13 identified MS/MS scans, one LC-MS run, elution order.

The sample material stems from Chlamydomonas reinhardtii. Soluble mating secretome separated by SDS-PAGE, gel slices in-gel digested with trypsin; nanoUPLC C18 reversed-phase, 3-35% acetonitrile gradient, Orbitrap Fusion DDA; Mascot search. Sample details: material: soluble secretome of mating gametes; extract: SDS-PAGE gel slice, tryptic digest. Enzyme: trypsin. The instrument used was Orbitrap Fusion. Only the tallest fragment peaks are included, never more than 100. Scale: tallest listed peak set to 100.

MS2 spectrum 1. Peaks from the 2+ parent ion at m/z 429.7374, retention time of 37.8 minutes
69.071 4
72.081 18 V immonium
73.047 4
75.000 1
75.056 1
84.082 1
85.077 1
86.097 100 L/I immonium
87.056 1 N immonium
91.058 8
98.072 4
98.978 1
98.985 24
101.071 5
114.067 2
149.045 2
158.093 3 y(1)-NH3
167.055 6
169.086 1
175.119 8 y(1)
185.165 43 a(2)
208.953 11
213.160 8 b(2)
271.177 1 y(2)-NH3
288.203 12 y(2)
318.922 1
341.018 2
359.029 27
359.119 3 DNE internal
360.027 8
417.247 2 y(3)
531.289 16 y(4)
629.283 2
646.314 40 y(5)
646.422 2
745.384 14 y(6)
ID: IVDNELR
Confidence in the match: confident, 99%
Modified residues: none
Elemental formula: C36H63N11O13
Matched intensity: 70%
Bonds covered: 6 of 6
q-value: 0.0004
Precursor neutral mass: 857.460 Da

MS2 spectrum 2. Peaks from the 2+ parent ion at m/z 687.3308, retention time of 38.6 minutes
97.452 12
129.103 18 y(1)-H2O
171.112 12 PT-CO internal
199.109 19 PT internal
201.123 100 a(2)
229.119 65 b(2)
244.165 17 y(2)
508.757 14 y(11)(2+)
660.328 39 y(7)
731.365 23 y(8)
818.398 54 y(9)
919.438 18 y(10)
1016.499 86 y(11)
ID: DLEPTSASSNGAPK
Confidence in the match: confident, 99%
Modified residues: none
Elemental formula: C56H92N16O24
Matched intensity: 98%
Bonds covered: 7 of 13
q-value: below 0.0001
Precursor neutral mass: 1372.647 Da

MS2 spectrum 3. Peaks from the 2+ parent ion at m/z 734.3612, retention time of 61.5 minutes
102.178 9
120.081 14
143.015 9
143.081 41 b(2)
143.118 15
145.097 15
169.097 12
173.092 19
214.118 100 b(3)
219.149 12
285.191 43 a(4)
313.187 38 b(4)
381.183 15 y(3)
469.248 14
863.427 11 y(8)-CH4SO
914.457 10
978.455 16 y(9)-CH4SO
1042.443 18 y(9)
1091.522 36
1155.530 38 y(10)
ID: AAAVLDNTM(+15.99)ALM(+15.99)SK
Confidence in the match: fairly confident, 90%
Modified residues: oxidation on M9 and oxidation on M12
Elemental formula: C60H106N16O22S2
Matched intensity: 66%
Bonds covered: 5 of 13
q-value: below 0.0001
Precursor neutral mass: 1466.708 Da

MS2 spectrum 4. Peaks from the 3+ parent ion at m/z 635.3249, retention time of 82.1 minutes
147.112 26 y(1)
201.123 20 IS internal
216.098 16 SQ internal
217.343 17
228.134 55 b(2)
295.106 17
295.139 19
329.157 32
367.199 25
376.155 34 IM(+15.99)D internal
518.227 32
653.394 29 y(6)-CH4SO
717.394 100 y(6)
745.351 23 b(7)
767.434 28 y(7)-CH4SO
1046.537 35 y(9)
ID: VQAAIM(+15.99)DISQNPM(+15.99)NIVK
Confidence in the match: fairly confident, 90%
Modified residues: oxidation on M6 and oxidation on M13
Elemental formula: C80H138N22O27S2
Matched intensity: 72%
Bonds covered: 5 of 16
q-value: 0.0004
Precursor neutral mass: 1902.953 Da

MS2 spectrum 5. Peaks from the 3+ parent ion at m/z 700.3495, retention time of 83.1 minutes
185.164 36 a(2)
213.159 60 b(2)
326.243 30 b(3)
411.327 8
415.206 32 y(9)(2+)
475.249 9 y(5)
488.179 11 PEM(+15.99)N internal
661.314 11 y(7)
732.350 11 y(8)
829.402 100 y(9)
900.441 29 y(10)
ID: VLLISDPEM(+15.99)NAAPAADEGAAK
Confidence in the match: fairly confident, 90%
Modified residues: oxidation on M9
Elemental formula: C89H147N23O33S
Matched intensity: 97%
Bonds covered: 7 of 20
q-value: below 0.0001
Precursor neutral mass: 2098.027 Da

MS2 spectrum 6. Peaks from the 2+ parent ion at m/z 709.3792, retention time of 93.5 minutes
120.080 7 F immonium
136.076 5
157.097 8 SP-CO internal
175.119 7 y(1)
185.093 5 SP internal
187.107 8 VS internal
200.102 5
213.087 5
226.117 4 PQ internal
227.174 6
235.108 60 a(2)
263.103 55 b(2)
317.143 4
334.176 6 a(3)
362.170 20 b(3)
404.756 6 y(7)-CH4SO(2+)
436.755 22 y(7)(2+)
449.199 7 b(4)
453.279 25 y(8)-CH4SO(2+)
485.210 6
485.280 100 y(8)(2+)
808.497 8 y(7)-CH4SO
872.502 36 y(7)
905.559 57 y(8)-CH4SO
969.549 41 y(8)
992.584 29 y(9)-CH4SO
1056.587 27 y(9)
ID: DFVSPPQM(+15.99)IVIR
Confidence in the match: fairly confident, 90%
Modified residues: oxidation on M8
Elemental formula: C64H104N16O18S
Matched intensity: 95%
Bonds covered: 5 of 11
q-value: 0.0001
Precursor neutral mass: 1416.744 Da

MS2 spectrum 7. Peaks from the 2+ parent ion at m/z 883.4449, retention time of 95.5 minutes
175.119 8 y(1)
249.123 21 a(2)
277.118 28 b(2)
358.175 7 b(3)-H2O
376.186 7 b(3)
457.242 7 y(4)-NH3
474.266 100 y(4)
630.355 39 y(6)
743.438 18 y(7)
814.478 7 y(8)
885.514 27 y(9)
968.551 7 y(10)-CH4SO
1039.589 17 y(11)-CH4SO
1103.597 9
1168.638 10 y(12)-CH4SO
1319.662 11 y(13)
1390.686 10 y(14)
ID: EFVASEAM(+15.99)AALGVPTTR
Confidence in the match: confident, 99%
Modified residues: oxidation on M8
Elemental formula: C76H124N20O26S
Matched intensity: 97%
Bonds covered: 9 of 16
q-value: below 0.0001
Precursor neutral mass: 1764.875 Da

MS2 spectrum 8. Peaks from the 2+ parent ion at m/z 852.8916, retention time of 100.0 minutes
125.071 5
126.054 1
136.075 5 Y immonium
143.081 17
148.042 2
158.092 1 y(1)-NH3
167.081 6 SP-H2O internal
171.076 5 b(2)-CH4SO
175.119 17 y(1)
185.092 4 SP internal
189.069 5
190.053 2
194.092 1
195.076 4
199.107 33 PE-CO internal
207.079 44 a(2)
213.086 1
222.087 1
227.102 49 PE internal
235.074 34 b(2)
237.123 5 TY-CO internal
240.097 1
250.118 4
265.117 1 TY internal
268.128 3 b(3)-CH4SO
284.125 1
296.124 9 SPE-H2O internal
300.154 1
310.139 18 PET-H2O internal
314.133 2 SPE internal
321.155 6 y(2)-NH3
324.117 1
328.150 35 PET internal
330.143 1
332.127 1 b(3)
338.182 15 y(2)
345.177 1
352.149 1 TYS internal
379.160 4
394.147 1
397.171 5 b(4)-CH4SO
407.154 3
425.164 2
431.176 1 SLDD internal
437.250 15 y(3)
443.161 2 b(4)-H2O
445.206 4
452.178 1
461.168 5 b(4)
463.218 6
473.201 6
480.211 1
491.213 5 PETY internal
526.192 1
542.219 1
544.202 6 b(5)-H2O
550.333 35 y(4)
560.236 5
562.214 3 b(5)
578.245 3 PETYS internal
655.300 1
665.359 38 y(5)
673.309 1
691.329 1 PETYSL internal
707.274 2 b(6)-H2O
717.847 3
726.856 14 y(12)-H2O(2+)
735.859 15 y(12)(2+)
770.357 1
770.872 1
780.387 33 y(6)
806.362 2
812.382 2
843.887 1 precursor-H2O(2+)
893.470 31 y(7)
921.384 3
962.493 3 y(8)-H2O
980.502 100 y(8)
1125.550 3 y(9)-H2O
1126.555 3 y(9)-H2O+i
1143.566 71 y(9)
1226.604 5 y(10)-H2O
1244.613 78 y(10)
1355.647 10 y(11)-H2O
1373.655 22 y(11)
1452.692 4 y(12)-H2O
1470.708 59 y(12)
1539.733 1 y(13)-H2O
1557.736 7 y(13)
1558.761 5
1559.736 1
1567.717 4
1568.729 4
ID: M(+15.99)SPETYSLDDIVYR
Confidence in the match: confident, 99%
Modified residues: oxidation on M1
Elemental formula: C74H113N17O27S
Matched intensity: 88%
Bonds covered: 13 of 13
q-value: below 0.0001
Precursor neutral mass: 1703.769 Da

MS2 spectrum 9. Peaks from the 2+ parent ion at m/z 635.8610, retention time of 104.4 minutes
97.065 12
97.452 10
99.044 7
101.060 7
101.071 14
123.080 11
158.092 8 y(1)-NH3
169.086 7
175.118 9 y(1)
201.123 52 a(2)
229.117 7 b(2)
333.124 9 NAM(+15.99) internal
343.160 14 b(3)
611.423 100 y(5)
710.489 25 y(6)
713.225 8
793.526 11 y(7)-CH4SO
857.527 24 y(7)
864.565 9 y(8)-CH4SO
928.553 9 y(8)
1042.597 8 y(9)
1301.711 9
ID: DINAM(+15.99)VPLIIR
Confidence in the match: confident, 99%
Modified residues: oxidation on M5
Elemental formula: C56H99N15O16S
Matched intensity: 77%
Bonds covered: 6 of 10
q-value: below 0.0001
Precursor neutral mass: 1269.707 Da

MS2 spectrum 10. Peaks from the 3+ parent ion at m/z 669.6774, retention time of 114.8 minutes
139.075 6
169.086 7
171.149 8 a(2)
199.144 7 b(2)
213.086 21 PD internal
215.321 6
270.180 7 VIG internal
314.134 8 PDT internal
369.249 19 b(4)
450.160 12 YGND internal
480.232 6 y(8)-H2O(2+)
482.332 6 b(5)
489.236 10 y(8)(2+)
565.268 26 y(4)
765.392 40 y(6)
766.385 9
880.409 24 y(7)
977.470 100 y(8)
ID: VVIGLYGNDVPDTVENFR
Confidence in the match: fairly confident, 90%
Modified residues: none
Elemental formula: C90H139N23O29
Matched intensity: 91%
Bonds covered: 7 of 17
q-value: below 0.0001
Precursor neutral mass: 2006.010 Da

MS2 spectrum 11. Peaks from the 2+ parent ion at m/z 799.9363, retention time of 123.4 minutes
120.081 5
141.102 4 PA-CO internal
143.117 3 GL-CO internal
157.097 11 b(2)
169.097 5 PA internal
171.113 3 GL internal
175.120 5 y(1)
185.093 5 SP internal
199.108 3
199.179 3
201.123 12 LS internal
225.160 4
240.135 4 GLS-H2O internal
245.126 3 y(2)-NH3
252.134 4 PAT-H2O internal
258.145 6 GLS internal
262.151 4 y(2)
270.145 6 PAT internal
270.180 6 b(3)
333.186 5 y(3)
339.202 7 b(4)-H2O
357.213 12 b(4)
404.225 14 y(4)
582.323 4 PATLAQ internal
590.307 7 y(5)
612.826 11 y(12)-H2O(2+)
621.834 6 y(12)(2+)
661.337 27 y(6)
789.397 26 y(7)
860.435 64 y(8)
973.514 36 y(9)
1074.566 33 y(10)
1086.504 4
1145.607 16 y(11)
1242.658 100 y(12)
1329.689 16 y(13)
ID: VGLSPATLAQAWAASR
Confidence in the match: confident, 99%
Modified residues: none
Elemental formula: C71H115N21O21
Matched intensity: 96%
Bonds covered: 14 of 15
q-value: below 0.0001
Precursor neutral mass: 1597.858 Da

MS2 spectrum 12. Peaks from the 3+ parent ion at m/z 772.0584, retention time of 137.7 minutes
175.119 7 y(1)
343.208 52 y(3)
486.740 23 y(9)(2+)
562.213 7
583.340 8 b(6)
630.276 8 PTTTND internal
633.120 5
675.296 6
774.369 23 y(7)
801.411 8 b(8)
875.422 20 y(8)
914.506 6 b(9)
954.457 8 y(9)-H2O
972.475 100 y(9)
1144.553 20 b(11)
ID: LGADIIM(+15.99)ALDDVVPTTTNDPAR
Confidence in the match: fairly confident, 90%
Modified residues: oxidation on M7
Elemental formula: C98H164N26O36S
Matched intensity: 94%
Bonds covered: 9 of 21
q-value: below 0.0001
Precursor neutral mass: 2313.153 Da

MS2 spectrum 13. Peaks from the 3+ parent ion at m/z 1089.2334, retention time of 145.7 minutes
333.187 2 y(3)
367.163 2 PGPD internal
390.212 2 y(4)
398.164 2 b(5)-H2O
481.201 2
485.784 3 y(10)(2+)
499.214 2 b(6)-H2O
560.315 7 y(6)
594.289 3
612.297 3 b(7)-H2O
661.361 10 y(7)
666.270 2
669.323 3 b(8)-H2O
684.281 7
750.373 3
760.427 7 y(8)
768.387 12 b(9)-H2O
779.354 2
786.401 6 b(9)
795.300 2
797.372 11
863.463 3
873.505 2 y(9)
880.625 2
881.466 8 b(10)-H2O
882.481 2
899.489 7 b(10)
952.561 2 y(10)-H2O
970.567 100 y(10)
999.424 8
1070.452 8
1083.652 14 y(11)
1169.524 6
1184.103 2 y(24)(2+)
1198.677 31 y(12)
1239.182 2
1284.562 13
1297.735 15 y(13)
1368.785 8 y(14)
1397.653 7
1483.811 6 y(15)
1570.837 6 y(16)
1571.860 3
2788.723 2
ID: EAGGTTIGVLPGPDTSEISDAVDIPIVTGLGSAR
Confidence in the match: fairly confident, 90%
Modified residues: none
Elemental formula: C140H233N37O52
Matched intensity: 75%
Bonds covered: 15 of 33
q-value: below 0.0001
Precursor neutral mass: 3264.678 Da